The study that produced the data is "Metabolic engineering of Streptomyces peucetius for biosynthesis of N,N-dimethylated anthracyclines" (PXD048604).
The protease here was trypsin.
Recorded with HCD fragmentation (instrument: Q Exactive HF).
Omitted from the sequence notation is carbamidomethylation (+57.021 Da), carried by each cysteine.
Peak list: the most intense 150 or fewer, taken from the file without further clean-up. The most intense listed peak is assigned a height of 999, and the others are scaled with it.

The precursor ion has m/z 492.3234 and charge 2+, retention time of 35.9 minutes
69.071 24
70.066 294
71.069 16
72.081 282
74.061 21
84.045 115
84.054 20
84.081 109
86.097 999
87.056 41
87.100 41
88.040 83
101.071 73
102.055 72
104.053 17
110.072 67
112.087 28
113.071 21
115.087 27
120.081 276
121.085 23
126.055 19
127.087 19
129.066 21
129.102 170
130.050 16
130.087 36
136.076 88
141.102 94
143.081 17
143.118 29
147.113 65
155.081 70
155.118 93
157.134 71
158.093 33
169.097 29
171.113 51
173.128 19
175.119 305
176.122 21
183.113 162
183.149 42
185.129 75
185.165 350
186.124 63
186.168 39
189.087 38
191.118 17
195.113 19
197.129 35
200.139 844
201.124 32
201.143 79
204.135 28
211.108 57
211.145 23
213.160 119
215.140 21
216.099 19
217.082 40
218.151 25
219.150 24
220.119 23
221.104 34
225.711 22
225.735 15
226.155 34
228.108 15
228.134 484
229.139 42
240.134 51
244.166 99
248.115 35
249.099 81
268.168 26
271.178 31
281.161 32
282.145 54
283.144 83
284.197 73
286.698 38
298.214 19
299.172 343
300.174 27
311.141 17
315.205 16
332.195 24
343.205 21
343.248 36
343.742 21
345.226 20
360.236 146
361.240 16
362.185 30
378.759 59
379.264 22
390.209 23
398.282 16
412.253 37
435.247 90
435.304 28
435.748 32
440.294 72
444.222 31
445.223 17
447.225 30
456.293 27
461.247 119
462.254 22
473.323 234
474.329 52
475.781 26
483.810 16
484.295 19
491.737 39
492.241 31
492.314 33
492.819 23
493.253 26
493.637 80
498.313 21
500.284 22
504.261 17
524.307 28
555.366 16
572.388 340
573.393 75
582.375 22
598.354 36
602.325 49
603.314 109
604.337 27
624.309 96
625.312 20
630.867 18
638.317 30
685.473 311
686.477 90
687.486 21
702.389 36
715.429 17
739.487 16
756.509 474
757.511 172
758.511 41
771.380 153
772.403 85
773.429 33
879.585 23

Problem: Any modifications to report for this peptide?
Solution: Modifications to report: none.

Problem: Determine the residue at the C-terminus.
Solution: That is arginine (R).

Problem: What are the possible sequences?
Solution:
1. NLALVIGKR [confident]

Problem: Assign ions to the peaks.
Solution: 72.081 -> Imm-V, 84.081 -> Imm-K-17, 86.097 -> Imm-L/I, 87.056 -> a1, 87.100 -> Imm-L/I+i, 112.087 -> Imm-R-17, 143.118 -> internal-IG-28, 157.134 -> internal-LA-28, 158.093 -> y1-17, 171.113 -> internal-IG, 175.119 -> y1, 176.122 -> y1+i, 185.129 -> internal-LA, 186.124 -> internal-GK, 200.139 -> a2, 201.143 -> a2+i, 211.108 -> b2-17, 228.134 -> b2, 229.139 -> b2+i, 271.178 -> a3, 281.161 -> b3-18, 282.145 -> b3-17, 284.197 -> internal-ALV, 286.698 -> y5^2, 298.214 -> internal-LAL, 299.172 -> b3, 300.174 -> b3+i, 343.205 -> y3-17, 360.236 -> y3, 361.240 -> y3+i, 378.759 -> y7^2, 379.264 -> y7^2+i, 412.253 -> b4, 435.304 -> y8^2, 456.293 -> y4-17, 473.323 -> y4, 474.329 -> y4+i, 483.810 -> p-17^2, 555.366 -> y5-17, 572.388 -> y5, 573.393 -> y5+i, 685.473 -> y6, 686.477 -> y6+i, 739.487 -> y7-17, 756.509 -> y7, 757.511 -> y7+i, 758.511 -> y7+2i
Looks chimeric with: LVFYASQR, 2+, precursor 492.27. Ions: 213.160 -> b2, 390.209 -> y3, 461.247 -> y4, 624.309 -> y5, 771.380 -> y6